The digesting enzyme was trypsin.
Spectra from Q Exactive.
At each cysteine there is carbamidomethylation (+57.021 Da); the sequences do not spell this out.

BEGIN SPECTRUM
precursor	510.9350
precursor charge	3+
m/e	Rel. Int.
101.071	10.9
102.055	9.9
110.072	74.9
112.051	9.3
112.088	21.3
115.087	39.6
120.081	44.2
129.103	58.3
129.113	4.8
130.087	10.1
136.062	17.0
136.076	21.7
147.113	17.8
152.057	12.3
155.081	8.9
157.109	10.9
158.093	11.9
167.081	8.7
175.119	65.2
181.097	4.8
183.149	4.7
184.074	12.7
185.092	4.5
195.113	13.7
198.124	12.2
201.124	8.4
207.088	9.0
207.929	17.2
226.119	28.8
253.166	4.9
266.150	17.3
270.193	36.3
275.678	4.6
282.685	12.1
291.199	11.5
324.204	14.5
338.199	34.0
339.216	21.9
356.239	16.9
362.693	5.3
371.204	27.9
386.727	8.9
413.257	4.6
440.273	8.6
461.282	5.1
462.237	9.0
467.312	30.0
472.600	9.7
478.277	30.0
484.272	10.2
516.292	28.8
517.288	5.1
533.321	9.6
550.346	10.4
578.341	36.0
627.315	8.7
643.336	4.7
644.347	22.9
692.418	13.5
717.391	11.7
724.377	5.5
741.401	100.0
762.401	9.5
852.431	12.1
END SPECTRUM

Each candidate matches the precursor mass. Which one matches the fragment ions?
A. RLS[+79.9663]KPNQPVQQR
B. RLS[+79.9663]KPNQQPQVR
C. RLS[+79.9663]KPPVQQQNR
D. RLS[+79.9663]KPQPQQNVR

Final answer: D, RLS[+79.9663]KPQPQQNVR. How many b and y ions does each candidate match? 2 for A, 2 for B, 2 for C and 6 for D.

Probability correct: 0.99
Peak identities: y1 = 175.119; y4 = 516.292; y5 = 644.347; y6 = 741.401; y6^2+ = 371.204; b2 = 270.193; y1-H2O = 157.109; y1-NH3 = 158.093; y5-NH3 = 627.315; y6-NH3 = 724.377; y6-NH3^2+ = 362.693; y7-NH3 = 852.431; b2-NH3 = 253.166; b3-H3PO4 = 339.216; b4-H3PO4 = 467.312; b5-H3PO4^2+ = 282.685; b6-H3PO4 = 692.418; a1 = 129.113; precursor-H3PO4^3+ = 478.277; imm. Q = 101.071; imm. R-NH3 = 112.088